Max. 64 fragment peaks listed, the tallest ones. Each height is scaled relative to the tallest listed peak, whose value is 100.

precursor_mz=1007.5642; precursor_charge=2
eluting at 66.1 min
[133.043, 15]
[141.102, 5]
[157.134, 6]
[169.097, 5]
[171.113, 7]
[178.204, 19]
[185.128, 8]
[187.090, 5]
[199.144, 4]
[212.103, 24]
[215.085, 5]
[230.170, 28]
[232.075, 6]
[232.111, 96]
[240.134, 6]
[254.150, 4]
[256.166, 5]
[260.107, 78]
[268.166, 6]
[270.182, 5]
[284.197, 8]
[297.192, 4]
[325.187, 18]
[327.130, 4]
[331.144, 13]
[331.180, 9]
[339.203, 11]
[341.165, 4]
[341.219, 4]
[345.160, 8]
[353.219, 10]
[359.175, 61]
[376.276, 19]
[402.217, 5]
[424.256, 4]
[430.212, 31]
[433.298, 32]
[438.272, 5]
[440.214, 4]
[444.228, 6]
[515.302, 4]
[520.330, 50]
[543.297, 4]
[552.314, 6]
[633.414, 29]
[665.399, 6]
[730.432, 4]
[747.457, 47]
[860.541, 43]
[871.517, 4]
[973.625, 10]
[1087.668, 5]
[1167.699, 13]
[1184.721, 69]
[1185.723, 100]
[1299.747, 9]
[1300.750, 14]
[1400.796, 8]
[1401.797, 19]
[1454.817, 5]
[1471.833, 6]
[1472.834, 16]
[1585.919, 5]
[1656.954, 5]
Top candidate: C[+57.0215]VVALATDPNILNLSGK[+229.1629] (high)
Monoisotopic mass: 2013.1132 Da
Source protein: Dehydrogenase/reductase SDR family member 1 (Dhrs1, Q99L04)
Organism: Mus musculus
Neutral mass: 2013.114 Da
Order not fixed by the main ion series: C1-V2
Peak assignments: 376.276 is y(1) | 433.298 is y(2) | 520.330 is y(3) | 633.414 is y(4) | 747.457 is y(5) | 860.541 is y(6) | 973.625 is y(7) | 1087.668 is y(8) | 1184.721 is y(9) | 1299.747 is y(10) | 1400.796 is y(11) | 1471.833 is y(12) | 260.107 is b(2) | 359.175 is b(3) | 430.212 is b(4) | 543.297 is b(5) | 730.432 is y(5)-17 | 1167.699 is y(9)-17 | 1454.817 is y(12)-17 | 341.165 is b(3)-18 | 133.043 is a(1) | 232.111 is a(2) | 331.180 is a(3) | 402.217 is a(4) | 515.302 is a(5) | 157.134 is internal AL-28 | 171.113 is internal VA | 185.128 is internal AL | 199.144 is internal VV | 212.103 is internal PN | 256.166 is internal ALA | 270.182 is internal VVA | 284.197 is internal VAL | 325.187 is internal PNI | 327.130 is internal DPN | 341.219 is internal NIL | 438.272 is internal PNIL | 440.214 is internal DPNI | 552.314 is internal PNILN | 665.399 is internal PNILNL | 230.170 is cleaved tag | 1185.723 is y(9) M+1

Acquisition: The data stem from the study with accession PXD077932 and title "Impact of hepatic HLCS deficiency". The sample under study is from Mus musculus. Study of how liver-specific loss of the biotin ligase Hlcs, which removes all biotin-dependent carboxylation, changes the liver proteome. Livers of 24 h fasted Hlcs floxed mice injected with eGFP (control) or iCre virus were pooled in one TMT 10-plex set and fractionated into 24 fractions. Sample conditions: run type: fraction series; material: liver; genotype: Hlcs floxed; time: 24 h fasted; tmt mix: eGFP-injected control and iCre-injected Hlcs liver knockout; fraction: 5. Enzymatic digestion was performed using trypsin. Note that the data were acquired on Orbitrap Fusion Lumos with HCD fragmentation.